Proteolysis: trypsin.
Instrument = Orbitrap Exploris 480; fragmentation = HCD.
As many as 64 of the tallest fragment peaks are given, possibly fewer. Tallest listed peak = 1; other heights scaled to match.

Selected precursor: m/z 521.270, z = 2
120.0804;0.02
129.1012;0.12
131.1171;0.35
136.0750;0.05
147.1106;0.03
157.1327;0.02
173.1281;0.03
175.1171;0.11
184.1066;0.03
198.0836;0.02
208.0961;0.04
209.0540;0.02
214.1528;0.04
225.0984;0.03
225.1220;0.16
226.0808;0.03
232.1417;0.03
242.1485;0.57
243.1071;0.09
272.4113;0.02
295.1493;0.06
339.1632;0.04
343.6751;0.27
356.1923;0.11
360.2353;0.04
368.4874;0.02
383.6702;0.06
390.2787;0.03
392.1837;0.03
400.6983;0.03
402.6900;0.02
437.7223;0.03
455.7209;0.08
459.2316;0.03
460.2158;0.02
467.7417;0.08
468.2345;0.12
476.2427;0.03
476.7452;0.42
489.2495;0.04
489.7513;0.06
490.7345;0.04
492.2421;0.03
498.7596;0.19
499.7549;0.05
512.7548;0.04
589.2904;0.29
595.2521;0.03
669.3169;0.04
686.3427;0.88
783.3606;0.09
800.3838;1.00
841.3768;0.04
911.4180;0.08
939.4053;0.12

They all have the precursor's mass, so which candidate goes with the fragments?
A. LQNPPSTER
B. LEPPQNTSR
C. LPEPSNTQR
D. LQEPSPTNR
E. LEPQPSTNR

Which one? A, LQNPPSTER. Totals of matched b and y ions: 10 for A, 1 for B, 1 for C, 4 for D and 1 for E.

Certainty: 99%
Peak labels: 800.3838 [y7] | 686.3427 [y6] | 242.1485 [b2] | 589.2904 [y5] | 343.6751 [y6++] | 225.1220 [b2-NH3] | 175.1171 [y1] | 356.1923 [b3] | 243.1071 [internal QN] | 783.3606 [y7-NH3] | 455.7209 [y8-H2O++] | 911.4180 [y8-NH3] | 295.1493 [y5++] | 214.1528 [a2] | 339.1632 [b3-NH3] | 512.7548 [p-NH3++] | 669.3169 [y6-NH3] | 492.2421 [y4] | 392.1837 [y7-NH3++] | 400.6983 [y7++]